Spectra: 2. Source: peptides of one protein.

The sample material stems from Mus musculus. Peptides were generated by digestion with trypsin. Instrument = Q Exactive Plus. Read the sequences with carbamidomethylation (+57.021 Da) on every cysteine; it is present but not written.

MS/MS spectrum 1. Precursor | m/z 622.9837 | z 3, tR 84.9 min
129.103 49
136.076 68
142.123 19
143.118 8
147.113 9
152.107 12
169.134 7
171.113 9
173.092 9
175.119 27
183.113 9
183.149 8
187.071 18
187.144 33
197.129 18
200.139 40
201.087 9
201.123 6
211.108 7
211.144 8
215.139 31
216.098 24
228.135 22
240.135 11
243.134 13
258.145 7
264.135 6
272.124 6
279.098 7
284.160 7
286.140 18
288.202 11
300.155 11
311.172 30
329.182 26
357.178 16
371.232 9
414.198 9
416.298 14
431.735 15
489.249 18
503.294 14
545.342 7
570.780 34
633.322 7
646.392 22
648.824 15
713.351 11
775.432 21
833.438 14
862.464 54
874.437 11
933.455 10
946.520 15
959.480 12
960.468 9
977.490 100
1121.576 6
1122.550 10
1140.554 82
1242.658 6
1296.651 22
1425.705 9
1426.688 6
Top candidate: LTNLEGVYN[Deamidated]SETEKLR
How sure: 99%
Next best: none in contention
Labelled peaks:
129.103 49 ?
136.076 68 imm. Y
142.123 19 ?
143.118 8 ?
147.113 9 ?
152.107 12 ?
169.134 7 ?
171.113 9 ?
173.092 9 ?
175.119 27 y1
183.113 9 ?
183.149 8 ?
187.071 18 internal EG
187.144 33 a2
197.129 18 b2-H2O
200.139 40 y3-NH3^2
201.087 9 ?
201.123 6 ?
211.108 7 ?
211.144 8 ?
215.139 31 b2
216.098 24 internal TN
228.135 22 internal NL
240.135 11 internal EK-H2O
243.134 13 internal LE
258.145 7 internal EK
264.135 6 ?
272.124 6 ?
279.098 7 internal YN[Deamidated]
284.160 7 ?
286.140 18 internal EGV
288.202 11 y2
300.155 11 internal LEG
311.172 30 b3-H2O
329.182 26 b3
357.178 16 internal NLE
371.232 9 internal EKL
414.198 9 internal NLEG
416.298 14 y3
431.735 15 y7^2
489.249 18 y8^2
503.294 14 ?
545.342 7 y4
570.780 34 y9^2
633.322 7 ?
646.392 22 y5
648.824 15 y11^2
713.351 11 y12^2
775.432 21 y6
833.438 14 ?
862.464 54 y7
874.437 11 ?
933.455 10 ?
946.520 15 ?
959.480 12 y8-H2O
960.468 9 y8-NH3
977.490 100 y8
1121.576 6 ?
1122.550 10 y9-H2O
1140.554 82 y9
1242.658 6 ?
1296.651 22 y11
1425.705 9 ?
1426.688 6 ?

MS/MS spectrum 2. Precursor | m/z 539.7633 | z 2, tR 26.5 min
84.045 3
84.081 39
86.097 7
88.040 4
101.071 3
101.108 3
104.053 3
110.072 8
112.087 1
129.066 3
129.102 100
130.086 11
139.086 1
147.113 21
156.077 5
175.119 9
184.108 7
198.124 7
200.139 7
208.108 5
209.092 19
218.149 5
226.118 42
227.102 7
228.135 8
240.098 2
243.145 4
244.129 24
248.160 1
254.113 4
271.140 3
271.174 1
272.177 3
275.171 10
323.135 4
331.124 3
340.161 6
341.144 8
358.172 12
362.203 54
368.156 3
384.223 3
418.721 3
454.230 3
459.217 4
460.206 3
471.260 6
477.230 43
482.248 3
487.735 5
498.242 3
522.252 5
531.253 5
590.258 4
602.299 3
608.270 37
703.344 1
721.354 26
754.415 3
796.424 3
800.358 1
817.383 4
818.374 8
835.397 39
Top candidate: DKNLMN[Deamidated]SGAK
How sure: 99%
Next best: none in contention
Labelled peaks:
84.045 3 ?
84.081 39 imm. K-NH3
86.097 7 imm. L/I
88.040 4 a1
101.071 3 internal GA-CO
101.108 3 imm. K
104.053 3 imm. M
110.072 8 ?
112.087 1 ?
129.066 3 internal GA
129.102 100 y1-H2O
130.086 11 y1-NH3
139.086 1 ?
147.113 21 y1
156.077 5 ?
175.119 9 ?
184.108 7 ?
198.124 7 ?
200.139 7 y2-H2O
208.108 5 ?
209.092 19 ?
218.149 5 y2
226.118 42 b2-H2O
227.102 7 b2-NH3
228.135 8 internal NL
240.098 2 ?
243.145 4 internal KN
244.129 24 b2
248.160 1 ?
254.113 4 ?
271.140 3 ?
271.174 1 ?
272.177 3 ?
275.171 10 y3
323.135 4 ?
331.124 3 internal N[Deamidated]SGA
340.161 6 b3-H2O
341.144 8 b3-NH3
358.172 12 b3
362.203 54 y4
368.156 3 ?
384.223 3 ?
418.721 3 ?
454.230 3 b4-NH3
459.217 4 y5-H2O
460.206 3 y5-NH3
471.260 6 b4
477.230 43 y5
482.248 3 y9^2
487.735 5 ?
498.242 3 ?
522.252 5 ?
531.253 5 parent-NH3^2
590.258 4 y6-H2O
602.299 3 b5
608.270 37 y6
703.344 1 y7-H2O
721.354 26 y7
754.415 3 ?
796.424 3 ?
800.358 1 ?
817.383 4 y8-H2O
818.374 8 y8-NH3
835.397 39 y8

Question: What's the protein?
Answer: Unconventional myosin-Va (Myo5a, Q99104).